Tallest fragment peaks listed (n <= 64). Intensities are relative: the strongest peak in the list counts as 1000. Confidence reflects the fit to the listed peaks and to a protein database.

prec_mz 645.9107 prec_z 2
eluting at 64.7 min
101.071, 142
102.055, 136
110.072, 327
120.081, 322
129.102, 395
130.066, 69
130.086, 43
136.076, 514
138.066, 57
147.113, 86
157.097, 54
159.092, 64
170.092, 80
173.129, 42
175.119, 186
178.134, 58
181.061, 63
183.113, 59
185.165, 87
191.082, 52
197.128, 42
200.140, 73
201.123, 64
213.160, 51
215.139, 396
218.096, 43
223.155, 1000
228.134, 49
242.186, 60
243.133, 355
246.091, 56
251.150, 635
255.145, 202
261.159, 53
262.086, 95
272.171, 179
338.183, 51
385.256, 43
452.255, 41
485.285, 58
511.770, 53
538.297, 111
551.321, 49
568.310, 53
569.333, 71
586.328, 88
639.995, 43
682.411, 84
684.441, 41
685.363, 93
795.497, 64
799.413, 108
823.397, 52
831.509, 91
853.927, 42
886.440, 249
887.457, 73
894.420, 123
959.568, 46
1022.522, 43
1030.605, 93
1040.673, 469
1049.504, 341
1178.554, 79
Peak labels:
* 223.155 = a2
* 251.150 = b2
* 1040.673 = y10
* 129.102 = y1-H2O
* 110.072 = immonium H
* 147.113 = y1
* 569.333 = internal PSLATV
* 130.086 = y1-NH3
Possible identities:
1. HIPSLATVILVK (tentative, 60%)
2. none of these (tentative, 40%)
Observed mass: 1289.807 Da
Probable co-eluting peptide: LEYSNFSIRY/2 at m/z 646.32, with b2 243.133, y2 338.183, y4 538.297, y5 685.363, y6 799.413, y7 886.440, y8 1049.504, y9 1178.554

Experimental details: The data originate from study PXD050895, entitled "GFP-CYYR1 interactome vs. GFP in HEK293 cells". Origin (species): Homo sapiens. Recorded for this sample: strain: HEK293; material: cell lysate; extract: GFP-Trap affinity pull-down. The protein sample was treated with trypsin for digestion. Spectra were recorded on Q Exactive HF-X using HCD fragmentation.